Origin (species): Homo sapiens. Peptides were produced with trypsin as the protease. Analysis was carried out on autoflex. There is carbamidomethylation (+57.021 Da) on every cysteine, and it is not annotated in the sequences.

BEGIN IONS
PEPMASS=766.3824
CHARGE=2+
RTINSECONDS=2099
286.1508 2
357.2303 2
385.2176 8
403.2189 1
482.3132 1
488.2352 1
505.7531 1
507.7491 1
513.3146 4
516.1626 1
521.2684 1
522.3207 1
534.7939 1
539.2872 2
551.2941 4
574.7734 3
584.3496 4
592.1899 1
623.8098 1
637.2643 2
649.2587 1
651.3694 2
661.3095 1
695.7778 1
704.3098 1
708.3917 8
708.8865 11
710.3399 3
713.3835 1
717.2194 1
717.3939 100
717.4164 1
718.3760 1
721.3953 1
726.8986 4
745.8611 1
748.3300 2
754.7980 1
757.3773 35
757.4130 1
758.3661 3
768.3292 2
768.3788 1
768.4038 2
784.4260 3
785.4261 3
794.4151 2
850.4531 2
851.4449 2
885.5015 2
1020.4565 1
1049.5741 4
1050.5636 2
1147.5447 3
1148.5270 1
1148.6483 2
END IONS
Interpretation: ERVPS(ph)VAEAPQLR
Confidence: confident
Modified residues: phosphorylation on S5
Error: -3.5 ppm
Matched intensity: 70%
Bond coverage: 7 of 12
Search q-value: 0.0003
Protein match: KN motif and ankyrin repeat domain-containing protein 2 (KANK2, Q63ZY3)
Protein positions: 536-548
Stretches of unproven order: E1-R2, P4-S5, P10-R13
What each peak is: 286.15: b2; 357.23: a3; 385.22: b3; 513.31: y4; 551.29: b5-98; 584.35: y5; 623.81: y11(2+); 649.26: b5; 713.38: y6; 717.39: p-98(2+); 721.40: b7-98; 748.33: b6; 757.38: p-18(2+); 784.43: y7; 850.45: b8-98; 1049.57: y10-98; 1147.54: y10; 1148.65: y11-98